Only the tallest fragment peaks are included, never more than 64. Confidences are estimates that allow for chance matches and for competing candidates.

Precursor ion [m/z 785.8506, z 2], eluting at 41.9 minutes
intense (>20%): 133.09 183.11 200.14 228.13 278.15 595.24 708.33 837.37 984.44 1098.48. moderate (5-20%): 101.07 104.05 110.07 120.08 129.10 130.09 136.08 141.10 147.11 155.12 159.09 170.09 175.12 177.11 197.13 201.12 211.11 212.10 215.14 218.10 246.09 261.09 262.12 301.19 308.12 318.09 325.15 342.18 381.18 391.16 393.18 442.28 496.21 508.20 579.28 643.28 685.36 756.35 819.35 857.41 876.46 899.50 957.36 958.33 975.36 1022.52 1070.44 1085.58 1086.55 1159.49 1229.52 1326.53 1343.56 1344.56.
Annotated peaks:
y1 +K 147.11
y2 +M 278.15
y3 +D 393.18
y4 +D 508.20
y5 +S 595.24
y6 +L 708.33
y7 +E 837.37
y8 +F 984.44
y9 +N 1098.48
y10 +M 1229.52
y11 +N 1343.56
b2 +NL 228.13
b3 +N 342.18
y1-H2O 129.10
y1-NH3 130.09
y7-H2O 819.35
y11-NH3 1326.53
b2-NH3 211.11
b3-NH3 325.15
a2 200.14
int(LS-H2O) 183.11
int(LS) 201.12
int(NM-CO) 218.10
int(NM) 246.09
int(NF) 262.12
int(SDD) 318.09
int(NFE) 391.16
immonium M 104.05
immonium F 120.08
y11 isotope 1344.56
Likeliest peptide: NLNMNFELSDDMK
Reliability: almost certain, 99%
Not ruled out: none in contention
Bond coverage: 11 of 12 | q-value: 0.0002 | Measured neutral mass: 1569.687 Da | Order not shown by the fragments: N1-L2

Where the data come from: Proteolytic enzyme: trypsin. Spectra were acquired on Q Exactive.